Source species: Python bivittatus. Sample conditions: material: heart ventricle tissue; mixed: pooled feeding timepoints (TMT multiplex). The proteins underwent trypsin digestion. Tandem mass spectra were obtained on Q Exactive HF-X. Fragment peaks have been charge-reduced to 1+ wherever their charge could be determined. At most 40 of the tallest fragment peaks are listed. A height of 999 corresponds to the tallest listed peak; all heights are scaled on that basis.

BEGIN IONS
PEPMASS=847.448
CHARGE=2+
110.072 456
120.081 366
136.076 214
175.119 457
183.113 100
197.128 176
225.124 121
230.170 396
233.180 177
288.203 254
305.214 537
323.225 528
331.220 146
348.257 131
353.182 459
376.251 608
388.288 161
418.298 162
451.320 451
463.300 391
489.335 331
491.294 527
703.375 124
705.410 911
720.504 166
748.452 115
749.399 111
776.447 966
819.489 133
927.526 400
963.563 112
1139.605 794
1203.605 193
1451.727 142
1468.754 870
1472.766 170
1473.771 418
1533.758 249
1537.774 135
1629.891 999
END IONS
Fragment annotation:
ion	m/z
y1 +R	175.119
y10	1203.605
b1 +[TMTpro]-W	491.294
b3 +PD	703.375
y8-CH4SO	927.526
y10-CH4SO	1139.605
a1	463.300
tag ion	305.214
Peptide call: [TMTpro]-WPDLLTEM[Oxidation]VNR
Chance of being right: 90%
Mods: a TMTpro tag on the N-terminus and oxidation on M8; Formula: C69[13C]7H121N17[15N]2O22S; Calculated mass: 1692.8830 Da; Share of listed intensity explained: 24%; Bonds covered: 3 of 10; Source protein: Exportin-2 (LOC103063599, A0A9F2R3K7); Position in protein: 127-137; Observed mass: 1692.881 Da